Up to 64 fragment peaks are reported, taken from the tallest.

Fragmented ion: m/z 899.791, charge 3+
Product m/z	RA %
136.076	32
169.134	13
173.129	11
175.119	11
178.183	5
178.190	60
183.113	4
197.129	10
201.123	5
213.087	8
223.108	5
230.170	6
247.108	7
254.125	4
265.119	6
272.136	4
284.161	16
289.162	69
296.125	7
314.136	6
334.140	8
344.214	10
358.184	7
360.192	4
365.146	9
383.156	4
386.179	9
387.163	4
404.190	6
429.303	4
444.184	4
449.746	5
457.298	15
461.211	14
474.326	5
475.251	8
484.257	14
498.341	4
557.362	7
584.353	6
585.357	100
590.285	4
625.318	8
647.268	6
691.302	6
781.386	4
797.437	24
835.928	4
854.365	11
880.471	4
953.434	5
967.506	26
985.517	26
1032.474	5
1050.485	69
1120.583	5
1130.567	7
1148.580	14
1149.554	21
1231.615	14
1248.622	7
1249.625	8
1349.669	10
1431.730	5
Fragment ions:
ion	m/z
b3	585.357
y3	289.162
y10	1050.485
imm Y	136.076
b7-H2O	967.506
b7	985.517
b5	797.437
y11	1149.554
b2	457.298
b9-H2O	1231.615
y5	461.211
b8	1148.580
int. VP-CO	169.134
y1	175.119
int. TV-CO	173.129
y8	854.365
int. VP	197.129
y13	1349.669
b1	344.214
y4-H2O	386.179
int. PD	213.087
b9	1249.625
int. PDT-H2O	296.125
y12	1248.622
int. YT-H2O	247.108
a3	557.362
b8-H2O	1130.567
intact tag	230.170
int. PDT	314.136
y4	404.190
int. YT	265.119
y7	691.302
int. TV	201.123
y9	953.434
a8	1120.583
b11-H2O	1431.730
y10-H2O	1032.474
int. PVY	360.192
b6-H2O	880.471
y4-NH3	387.163
y3-NH3	272.136
int. TV-H2O	183.113
int. PVYTE	590.285
y5-NH3	444.184
a2	429.303
Candidates:
1. (+229.16)-NLQPDTSYTVTVVPVYTEGDGGR (99%)
PTMs: a TMT 6/10/11-plex tag on the N-terminus | Calculated mass: 2696.3496 Da | Share of listed intensity explained: 78% | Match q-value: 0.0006 | Organism: Homo sapiens | Observed mass: 2696.351 Da | Stretches of unproven order: P4-D5, T6-S7, T17-E18

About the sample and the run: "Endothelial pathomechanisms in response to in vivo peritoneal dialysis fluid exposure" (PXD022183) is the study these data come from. Organism(s): Homo sapiens. The study examines how exposure to conventional glucose-based peritoneal dialysis fluid changes the proteome of peritoneal vascular endothelium. Omental arterioles were micro-dissected from biopsies of children on peritoneal dialysis and of age-matched controls with normal renal function, then compared by TMT multiplexed proteomics; a parallel in vitro endothelial cell model tested dialysis fluid with and without alanyl-glutamine. Protein digestion was performed with trypsin. Which instrument and fragmentation? Q Exactive and HCD.